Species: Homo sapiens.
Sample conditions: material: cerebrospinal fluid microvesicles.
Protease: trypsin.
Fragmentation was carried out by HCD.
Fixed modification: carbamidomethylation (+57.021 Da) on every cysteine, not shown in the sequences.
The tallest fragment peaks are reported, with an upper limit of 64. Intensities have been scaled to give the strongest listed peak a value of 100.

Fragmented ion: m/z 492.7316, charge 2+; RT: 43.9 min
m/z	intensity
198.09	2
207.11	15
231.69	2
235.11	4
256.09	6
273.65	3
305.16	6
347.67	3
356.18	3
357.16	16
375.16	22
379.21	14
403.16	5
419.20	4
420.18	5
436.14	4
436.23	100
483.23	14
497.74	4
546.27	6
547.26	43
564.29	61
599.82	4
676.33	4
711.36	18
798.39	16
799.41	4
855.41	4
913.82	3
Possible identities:
#1 Q[+0.9840]GSFQGGFR: 0.98
Mods: deamidation on Q1; Chemical formula: C43H61N13O14; Mass error: +2.6 ppm; Residues the ladder does not order: G7-R9
Fragment matches: internal SF-CO 207.11; internal SF 235.11; b(3)-H2O+ 256.09; y(2)-NH3+ 305.16; y(6)-NH3++ 347.67; y(6)++ 356.18; y(3)+ 379.21; b(4)-H2O+ 403.16; y(4)-NH3+ 419.20; y(4)+ 436.23; y(5)-NH3+ 547.26; y(5)+ 564.29; y(6)+ 711.36; y(7)+ 798.39; y(8)+ 855.41